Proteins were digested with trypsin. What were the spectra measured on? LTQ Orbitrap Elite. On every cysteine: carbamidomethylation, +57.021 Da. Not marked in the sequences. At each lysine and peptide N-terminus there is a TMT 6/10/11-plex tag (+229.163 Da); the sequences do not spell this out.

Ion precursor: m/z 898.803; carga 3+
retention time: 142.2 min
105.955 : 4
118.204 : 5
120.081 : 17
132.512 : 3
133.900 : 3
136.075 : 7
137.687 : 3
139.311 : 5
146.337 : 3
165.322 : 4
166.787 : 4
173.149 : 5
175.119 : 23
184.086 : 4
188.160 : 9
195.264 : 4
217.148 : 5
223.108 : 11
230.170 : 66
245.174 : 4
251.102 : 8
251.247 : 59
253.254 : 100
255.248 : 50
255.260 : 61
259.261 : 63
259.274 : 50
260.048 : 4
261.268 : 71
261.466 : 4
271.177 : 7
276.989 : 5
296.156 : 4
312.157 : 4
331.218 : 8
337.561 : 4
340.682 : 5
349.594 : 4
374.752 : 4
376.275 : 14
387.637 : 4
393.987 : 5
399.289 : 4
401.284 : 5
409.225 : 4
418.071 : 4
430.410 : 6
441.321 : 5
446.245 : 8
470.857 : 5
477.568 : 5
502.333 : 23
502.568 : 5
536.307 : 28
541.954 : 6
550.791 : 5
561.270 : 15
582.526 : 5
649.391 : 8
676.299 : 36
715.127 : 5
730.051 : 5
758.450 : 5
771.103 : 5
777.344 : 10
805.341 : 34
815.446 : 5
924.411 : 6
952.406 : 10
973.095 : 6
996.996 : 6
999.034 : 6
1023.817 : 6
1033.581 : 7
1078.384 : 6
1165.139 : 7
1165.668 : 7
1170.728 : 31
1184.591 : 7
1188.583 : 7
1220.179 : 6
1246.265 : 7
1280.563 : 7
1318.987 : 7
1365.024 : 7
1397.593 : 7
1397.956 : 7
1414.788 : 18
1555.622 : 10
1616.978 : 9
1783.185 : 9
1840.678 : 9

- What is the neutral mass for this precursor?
  Mass (neutral) 2693.387 Da, computed as (m/z − 1.00728) × 3.

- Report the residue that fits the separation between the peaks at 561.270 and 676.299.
  The match is aspartate (D): gap 115.029, residue mass 115.027.

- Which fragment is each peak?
  120.081: immonium F | 175.119: y1 | 230.170: whole tag | 271.177: y2-NH3 | 331.218: b1 | 401.284: y3 | 446.245: b2 | 502.333: y4 | 561.270: b3 | 676.299: b4 | 777.344: a5 | 805.341: b5 | 924.411: a6 | 952.406: b6 | 1170.728: y8 | 1280.563: b9 | 1414.788: y10

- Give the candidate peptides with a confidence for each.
    TDDDEFNTLDEPVKDTILR (99%)

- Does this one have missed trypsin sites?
  Yes; the enzyme missed 1, after K14.

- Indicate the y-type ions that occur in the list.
  y1, y3, y4, y8 and y10.

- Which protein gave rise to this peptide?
  Protein YIPF (MGAL_10B060098, A0A8B6D5E6), residues 16 to 34.

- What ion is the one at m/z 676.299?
  At m/z 676.299: b4, corresponding to the first 4 residues (TDDD), charge 1+.